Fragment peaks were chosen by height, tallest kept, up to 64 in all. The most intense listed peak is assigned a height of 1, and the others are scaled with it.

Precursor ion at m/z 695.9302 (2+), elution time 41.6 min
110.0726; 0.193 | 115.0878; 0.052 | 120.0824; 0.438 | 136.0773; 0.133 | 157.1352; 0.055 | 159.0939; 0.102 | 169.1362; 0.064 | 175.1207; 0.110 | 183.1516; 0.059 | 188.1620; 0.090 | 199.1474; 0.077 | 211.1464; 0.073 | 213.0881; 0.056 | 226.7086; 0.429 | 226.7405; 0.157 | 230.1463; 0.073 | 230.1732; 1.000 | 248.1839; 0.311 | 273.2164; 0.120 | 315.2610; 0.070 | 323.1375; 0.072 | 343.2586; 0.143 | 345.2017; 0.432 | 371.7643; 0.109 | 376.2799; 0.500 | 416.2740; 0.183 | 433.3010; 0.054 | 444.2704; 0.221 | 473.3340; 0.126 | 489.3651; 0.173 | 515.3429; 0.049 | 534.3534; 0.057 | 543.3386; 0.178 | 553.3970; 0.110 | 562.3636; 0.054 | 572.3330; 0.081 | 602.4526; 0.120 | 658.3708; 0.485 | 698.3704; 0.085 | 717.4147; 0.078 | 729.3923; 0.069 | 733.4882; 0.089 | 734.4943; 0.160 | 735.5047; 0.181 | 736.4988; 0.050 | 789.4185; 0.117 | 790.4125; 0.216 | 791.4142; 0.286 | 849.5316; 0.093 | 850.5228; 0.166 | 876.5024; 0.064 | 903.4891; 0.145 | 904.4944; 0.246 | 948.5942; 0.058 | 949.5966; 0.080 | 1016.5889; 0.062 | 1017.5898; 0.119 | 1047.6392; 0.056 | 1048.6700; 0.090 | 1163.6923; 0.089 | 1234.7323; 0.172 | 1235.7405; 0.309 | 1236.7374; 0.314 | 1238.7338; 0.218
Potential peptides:
1. [TMT6plex]-DVVDMLLK[TMT6plex], confident, 99%
Mods: a TMT 6/10/11-plex tag on the N-terminus and a TMT 6/10/11-plex tag on K8; Elemental formula: C57[13C]8H113N11[15N]2O17S; Calculated mass: 1389.8307 Da; Error: +10.9 ppm; Intensity explained: 34%; Cleavages seen: 7 of 7; Protein match: V-type proton ATPase subunit G2 (VHA-G2, O82629); Position in protein: 92-99; Taxon: Arabidopsis thaliana
Interpreted peaks:
m/z 376.2799: y1 +K[TMT6plex]
m/z 489.3651: y2 +L
m/z 602.4526: y3 +L
m/z 733.4882: y4 +M
m/z 345.2017: b1 +[TMT6plex]-D
m/z 444.2704: b2 +V
m/z 543.3386: b3 +V
m/z 658.3708: b4 +D
m/z 789.4185: b5 +M
m/z 416.2740: a2
m/z 515.3429: a3
m/z 230.1732: intact tag

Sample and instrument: Material from Arabidopsis thaliana was analysed. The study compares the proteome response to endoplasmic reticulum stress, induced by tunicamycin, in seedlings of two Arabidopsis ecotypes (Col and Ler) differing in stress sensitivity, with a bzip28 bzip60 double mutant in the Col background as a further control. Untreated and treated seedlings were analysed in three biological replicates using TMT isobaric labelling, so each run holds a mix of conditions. Conditions of this sample: material: whole seedlings. Proteins were digested with trypsin. MS instrument: Q Exactive | fragmentation: HCD.